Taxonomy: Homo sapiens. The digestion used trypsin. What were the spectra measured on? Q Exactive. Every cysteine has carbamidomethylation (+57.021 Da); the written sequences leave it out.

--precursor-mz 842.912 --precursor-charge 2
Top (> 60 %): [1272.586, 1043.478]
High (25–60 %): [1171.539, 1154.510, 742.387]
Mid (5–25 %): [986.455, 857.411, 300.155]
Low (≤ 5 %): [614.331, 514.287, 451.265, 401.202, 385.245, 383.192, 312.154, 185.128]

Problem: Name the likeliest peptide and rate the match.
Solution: {"LAN[Deamidated]LTQGEDQYYLR": "99%"}

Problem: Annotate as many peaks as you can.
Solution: y3 (451.265), y4 (614.331), y5 (742.387), y6 (857.411), y7 (986.455), y8 (1043.478), y9 (1171.539), y10 (1272.586), b2 (185.128), b3 (300.155), b5 (514.287), y9-NH3 (1154.510), int. AN[Deamidated]LT (401.202)

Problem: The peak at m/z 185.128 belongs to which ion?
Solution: m/z 185.128 represents b2, namely the first 2 residues (LA), charge 1+.